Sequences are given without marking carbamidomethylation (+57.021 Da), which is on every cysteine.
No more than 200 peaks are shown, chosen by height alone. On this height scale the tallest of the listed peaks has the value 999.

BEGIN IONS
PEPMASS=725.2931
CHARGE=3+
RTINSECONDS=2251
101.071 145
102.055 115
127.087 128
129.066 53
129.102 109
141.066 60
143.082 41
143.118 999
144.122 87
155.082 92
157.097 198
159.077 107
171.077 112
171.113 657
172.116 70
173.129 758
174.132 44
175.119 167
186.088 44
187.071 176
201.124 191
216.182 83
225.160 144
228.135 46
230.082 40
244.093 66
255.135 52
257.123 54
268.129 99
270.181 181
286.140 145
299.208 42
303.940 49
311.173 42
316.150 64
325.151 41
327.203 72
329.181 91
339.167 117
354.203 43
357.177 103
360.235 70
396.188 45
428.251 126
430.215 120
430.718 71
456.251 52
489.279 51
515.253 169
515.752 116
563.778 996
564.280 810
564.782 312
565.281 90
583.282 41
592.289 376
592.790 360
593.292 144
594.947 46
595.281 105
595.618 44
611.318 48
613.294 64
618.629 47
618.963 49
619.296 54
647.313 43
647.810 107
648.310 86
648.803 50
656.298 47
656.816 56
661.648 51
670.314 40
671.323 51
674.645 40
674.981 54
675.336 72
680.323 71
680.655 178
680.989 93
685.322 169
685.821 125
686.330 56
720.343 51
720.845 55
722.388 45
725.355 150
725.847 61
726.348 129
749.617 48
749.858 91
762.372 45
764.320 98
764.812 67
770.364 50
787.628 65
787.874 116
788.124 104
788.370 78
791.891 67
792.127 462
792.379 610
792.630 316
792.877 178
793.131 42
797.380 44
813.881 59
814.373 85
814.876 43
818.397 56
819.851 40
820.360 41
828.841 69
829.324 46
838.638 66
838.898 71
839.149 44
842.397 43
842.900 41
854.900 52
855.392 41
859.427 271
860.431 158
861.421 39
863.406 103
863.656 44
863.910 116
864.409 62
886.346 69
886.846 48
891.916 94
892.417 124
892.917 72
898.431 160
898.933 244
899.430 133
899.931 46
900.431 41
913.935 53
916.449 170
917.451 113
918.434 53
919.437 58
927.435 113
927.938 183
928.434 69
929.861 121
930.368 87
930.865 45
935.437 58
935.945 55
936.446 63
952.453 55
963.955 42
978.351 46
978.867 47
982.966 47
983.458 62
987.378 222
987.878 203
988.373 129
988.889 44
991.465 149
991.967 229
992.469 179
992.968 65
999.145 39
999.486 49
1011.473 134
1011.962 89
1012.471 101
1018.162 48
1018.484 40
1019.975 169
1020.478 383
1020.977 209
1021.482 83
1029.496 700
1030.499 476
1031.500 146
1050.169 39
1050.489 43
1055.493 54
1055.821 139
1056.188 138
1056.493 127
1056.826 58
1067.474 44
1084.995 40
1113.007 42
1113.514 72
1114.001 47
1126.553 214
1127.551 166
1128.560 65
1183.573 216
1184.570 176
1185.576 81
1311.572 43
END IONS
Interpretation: SLDSDESEDEDDDYQQKR - 90%
Modified residues: none
Monoisotopic mass: 2172.8567 Da
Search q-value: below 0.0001
From protein: 28 kDa heat- and acid-stable phosphoprotein (Pdap1, Q3UHX2)
Residues: 57-74
Organism: Mus musculus
Order not fixed by the main ion series: S1-L2, S7-E8, Y14-K17
Ions assigned:
  101.071 immonium Q
  102.055 immonium E
  173.129 a2
  174.132 a2 13C
  175.119 y1
  201.124 b2
  316.150 b3
  722.388 y5
  764.320 y12^2
  828.841 y13^2
  886.346 y14^2
  886.846 y14^2 13C
  929.861 y15^2
  930.368 y15^2 13C
  930.865 y15^2 13C2
  935.437 y7-17
  936.446 y7-17 13C
  952.453 y7
  978.351 b9
  978.867 y16-17^2
  987.378 y16^2
  987.878 y16^2 13C
  988.373 y16^2 13C2
  1067.474 y8
  1311.572 y10

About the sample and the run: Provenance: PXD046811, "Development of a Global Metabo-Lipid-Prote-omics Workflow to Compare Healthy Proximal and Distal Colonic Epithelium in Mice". Sample origin: Mus musculus. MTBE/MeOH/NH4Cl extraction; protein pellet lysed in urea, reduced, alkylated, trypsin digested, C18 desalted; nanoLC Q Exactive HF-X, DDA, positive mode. Experimental condition: genotype: wild type; health: healthy. The digestion used trypsin. Spectra from Q Exactive HF-X, fragmentation method HCD.